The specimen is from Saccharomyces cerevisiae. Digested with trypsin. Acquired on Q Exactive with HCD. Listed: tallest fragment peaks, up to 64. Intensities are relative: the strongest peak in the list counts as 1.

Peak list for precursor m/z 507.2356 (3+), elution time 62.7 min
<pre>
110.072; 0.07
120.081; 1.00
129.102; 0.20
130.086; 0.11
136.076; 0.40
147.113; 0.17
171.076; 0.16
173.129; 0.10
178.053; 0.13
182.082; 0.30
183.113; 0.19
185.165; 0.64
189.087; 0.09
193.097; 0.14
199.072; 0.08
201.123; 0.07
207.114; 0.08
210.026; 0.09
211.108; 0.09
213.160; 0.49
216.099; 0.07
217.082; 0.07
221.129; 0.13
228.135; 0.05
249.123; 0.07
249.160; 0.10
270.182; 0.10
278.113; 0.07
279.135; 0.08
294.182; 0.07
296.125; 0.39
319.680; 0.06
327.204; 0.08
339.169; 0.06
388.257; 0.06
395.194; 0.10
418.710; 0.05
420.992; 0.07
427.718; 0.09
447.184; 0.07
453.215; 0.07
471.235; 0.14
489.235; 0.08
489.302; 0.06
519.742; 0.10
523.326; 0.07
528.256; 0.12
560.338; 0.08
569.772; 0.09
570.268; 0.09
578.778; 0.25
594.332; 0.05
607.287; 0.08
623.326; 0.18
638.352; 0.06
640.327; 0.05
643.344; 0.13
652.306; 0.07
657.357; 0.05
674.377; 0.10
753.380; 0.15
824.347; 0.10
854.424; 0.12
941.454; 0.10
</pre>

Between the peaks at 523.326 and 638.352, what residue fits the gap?
The peaks are 115.026 apart, matching aspartate (D) with residue mass 115.027.

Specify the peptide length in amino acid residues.
13 residues.

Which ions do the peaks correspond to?
147.113  y1 +K
294.182  y2 +F
523.326  y4 +KT
638.352  y5 +D
319.680  y5(2+)
753.380  y6 +N(deam)
854.424  y7 +T
427.718  y7(2+)
941.454  y8 +S
471.235  y8(2+)
528.256  y9(2+) +N
578.778  y10(2+) +T
652.306  y11(2+) +F
217.082  b2 +ES
129.102  y1-18
130.086  y1-17
418.710  y7-18(2+)
519.742  y9-17(2+)
569.772  y10-18(2+)
570.268  y10-17(2+)
199.072  b2-18
447.184  b4-18
189.087  a2
120.081  immonium F

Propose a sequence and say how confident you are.
ESFTNSTN(deam)DKTFK
Posterior probability: 0.99

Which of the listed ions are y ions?
y1, y2, y4, y5, y6, y7, y8, y9, y10 and y11.

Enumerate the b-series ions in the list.
b2.

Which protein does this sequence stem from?
RNA polymerase-associated protein CTR9 (CTR9, P89105), residues 265 to 277.